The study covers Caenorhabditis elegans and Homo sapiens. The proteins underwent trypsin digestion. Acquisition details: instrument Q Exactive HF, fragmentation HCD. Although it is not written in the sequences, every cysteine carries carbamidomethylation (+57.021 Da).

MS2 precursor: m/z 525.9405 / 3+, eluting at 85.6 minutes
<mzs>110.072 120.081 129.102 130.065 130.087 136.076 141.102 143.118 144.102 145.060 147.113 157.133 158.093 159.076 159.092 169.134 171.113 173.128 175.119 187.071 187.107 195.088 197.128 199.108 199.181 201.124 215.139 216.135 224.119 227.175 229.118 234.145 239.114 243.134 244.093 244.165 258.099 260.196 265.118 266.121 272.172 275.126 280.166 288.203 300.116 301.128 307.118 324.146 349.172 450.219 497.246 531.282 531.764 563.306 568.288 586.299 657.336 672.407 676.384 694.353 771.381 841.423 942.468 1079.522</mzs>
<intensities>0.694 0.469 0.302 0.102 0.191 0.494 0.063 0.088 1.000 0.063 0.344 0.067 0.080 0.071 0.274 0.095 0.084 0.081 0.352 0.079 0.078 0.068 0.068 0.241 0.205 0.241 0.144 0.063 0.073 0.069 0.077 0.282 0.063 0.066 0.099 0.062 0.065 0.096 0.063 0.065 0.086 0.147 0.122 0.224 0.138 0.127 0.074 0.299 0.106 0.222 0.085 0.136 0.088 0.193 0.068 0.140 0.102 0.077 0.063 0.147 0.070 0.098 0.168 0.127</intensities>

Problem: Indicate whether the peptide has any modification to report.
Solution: Modifications to report: none.

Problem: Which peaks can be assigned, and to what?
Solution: 110.072 -> immonium H | 129.102 -> y1-H2O | 130.087 -> y1-NH3 | 136.076 -> immonium Y | 147.113 -> y1 | 216.135 -> y2-H2O | 234.145 -> y2 | 301.128 -> b2 | 349.172 -> y3 | 450.219 -> y4 | 497.246 -> b4-H2O | 531.282 -> y10^2 | 563.306 -> y5 | 568.288 -> b5-H2O | 586.299 -> b5 | 657.336 -> b6 | 676.384 -> y6 | 771.381 -> b7

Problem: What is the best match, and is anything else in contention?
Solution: HYLTAANELITDSK
Confidence: very strong, 99%

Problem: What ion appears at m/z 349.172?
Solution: m/z 349.172 represents y3, namely the last 3 residues (DSK), charge 1+.